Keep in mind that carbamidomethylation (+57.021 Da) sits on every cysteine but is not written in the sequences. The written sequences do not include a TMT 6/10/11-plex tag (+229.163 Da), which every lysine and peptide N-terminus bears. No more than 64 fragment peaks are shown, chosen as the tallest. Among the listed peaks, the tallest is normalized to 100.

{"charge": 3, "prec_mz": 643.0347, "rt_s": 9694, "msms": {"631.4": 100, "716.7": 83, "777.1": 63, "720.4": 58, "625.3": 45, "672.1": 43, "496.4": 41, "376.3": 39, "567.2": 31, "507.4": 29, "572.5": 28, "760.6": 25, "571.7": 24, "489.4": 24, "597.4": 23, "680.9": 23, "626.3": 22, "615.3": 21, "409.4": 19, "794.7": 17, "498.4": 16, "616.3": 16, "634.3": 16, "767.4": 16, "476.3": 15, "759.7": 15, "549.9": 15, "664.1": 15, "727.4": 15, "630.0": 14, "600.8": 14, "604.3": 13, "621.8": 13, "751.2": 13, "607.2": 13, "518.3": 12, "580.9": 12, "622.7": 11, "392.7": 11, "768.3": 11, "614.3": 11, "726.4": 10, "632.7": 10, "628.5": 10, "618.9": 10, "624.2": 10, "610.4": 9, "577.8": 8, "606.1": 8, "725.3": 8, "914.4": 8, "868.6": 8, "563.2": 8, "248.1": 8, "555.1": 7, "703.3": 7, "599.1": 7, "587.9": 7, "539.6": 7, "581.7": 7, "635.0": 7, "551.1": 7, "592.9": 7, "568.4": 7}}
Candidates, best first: {"SLALLGQTFSLASSFR": "90%"}
Chemical formula: C85[13C]4H144N21[15N]O25 | Bonds covered: 7 of 15 | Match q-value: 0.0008 | Source protein: SURP and G-patch domain-containing protein 2 (SUGP2, Q8IX01) | Residues: 479-494 | Species: Homo sapiens | Neutral mass: 1926.082 Da | Order not fixed by the main ion series: S1-L5, Q7-T8, S10-L11, S14-R16
Annotated peaks: 409.4 y3, 496.4 y4, 507.4 b8^2, 567.2 y5, 568.4 y5+i, 572.5 y10^2, 672.1 b11-H2O^2, 716.7 b12^2, 727.4 b5, 767.4 y7, 914.4 y8

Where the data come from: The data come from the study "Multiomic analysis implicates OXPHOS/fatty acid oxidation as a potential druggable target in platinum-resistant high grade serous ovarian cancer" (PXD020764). The sample under study is from Homo sapiens. Protein cleavage by trypsin. Fragmentation: CID; instrument: Orbitrap Fusion. Fragments were measured at unit resolution, so match them within 0.5 m/z.